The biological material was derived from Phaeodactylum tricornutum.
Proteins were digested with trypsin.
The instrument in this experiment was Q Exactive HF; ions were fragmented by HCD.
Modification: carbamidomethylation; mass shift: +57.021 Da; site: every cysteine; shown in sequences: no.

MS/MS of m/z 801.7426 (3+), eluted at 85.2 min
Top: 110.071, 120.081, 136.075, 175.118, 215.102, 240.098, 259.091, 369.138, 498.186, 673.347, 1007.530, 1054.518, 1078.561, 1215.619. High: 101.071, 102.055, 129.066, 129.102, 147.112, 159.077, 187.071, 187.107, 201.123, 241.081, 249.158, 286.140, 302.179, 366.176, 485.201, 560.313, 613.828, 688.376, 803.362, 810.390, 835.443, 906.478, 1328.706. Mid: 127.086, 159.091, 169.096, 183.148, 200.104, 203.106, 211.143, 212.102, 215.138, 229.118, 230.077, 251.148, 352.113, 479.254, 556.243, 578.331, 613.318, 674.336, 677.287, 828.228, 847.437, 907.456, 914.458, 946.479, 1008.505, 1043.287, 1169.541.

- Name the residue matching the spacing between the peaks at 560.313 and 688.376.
  Observed difference: 128.063. Matching residue: glutamine (Q). Residue mass: 128.059.

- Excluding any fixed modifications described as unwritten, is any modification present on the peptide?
  Yes, namely cyclisation to pyroglutamate on the N-terminus.

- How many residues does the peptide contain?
  22 residues in total.

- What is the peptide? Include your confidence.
  1. [Gln->pyro-Glu]-QQEELVLDHLHATAFQGTGLGR (near certain, 99%)

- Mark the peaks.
  - immonium Q, 101.07
- immonium E, 102.06
- immonium H, 110.07
- immonium F, 120.08
- GT internal, 159.08
- y1, 175.12
- LD-CO internal, 201.12
- a2, 212.10
- LD internal, 229.12
- b2, 240.10
- EE-H2O internal, 241.08
- HL internal, 251.15
- EE internal, 259.09
- b3-NH3, 352.11
- LDH internal, 366.18
- b3, 369.14
- b4, 498.19
- y6, 560.31
- y7, 688.38
- y8, 835.44
- y16++, 847.44
- y9, 906.48
- y10, 1007.53
- y11, 1078.56
- y12, 1215.62
- y13, 1328.71

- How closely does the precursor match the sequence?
  +3.4 ppm, based on a calculated m/z of 801.7399.

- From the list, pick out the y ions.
  y1, y6, y7, y8, y9, y10, y11, y12, y13 and y16.

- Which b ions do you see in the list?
  b2, b3 and b4.